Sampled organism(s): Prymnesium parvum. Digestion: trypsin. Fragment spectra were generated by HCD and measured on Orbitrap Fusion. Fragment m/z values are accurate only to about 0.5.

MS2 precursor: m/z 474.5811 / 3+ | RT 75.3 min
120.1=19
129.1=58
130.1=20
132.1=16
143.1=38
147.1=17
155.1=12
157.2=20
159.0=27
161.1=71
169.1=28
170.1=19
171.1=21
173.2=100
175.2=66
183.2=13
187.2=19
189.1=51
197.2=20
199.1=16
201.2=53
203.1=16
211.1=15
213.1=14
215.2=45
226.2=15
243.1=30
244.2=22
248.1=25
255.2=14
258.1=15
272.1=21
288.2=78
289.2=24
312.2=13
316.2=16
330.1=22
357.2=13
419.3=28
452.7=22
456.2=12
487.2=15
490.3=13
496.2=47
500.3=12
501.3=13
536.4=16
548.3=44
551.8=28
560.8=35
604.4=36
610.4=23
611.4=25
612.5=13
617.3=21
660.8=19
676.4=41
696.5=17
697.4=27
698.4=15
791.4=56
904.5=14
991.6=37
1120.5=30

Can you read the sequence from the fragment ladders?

The precursor ion (m/z 474.5811, charge 3+) has a neutral mass of 1420.721 Da.

y ladder, starting at 19.018 for water plus a proton, read from the C-terminus:
y1 175.2: +156.2 = R
y2 288.2: +113.0 = L/I
y3 419.3: +131.1 = M
y4 548.3: +129.0 = E
y5 676.4: +128.1 = K/Q
y6 791.4: +115.0 = D
y7 904.5: +113.1 = L/I
y8 991.6: +87.1 = S
y9 1120.5: +128.9 = E
Remaining mass between the last y ion and MH+: 301.2 = a mass that would fit D + W

Putting the steps together: <301.2>ESLD(K/Q)EMLR. This is not a full sequence. L is written for L/I.

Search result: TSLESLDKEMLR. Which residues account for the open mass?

Gap 301.2 -> TSL (301.164)
The whole peptide comes to 1420.723 Da, against 1420.721 measured.

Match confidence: 99%
Ion assignments:
y1-H2O 157.2
a2 161.1
b2-H2O 171.1
y1 175.2
b2 189.1
y2 288.2
b6++ 316.2
y3 419.3
y7++ 452.7
a5 490.3
y8++ 496.2
b5-H2O 500.3
y4 548.3
y9++ 560.8
y10++ 617.3
y11++ 660.8
y5 676.4
y6 791.4
y7 904.5
y8 991.6
y9 1120.5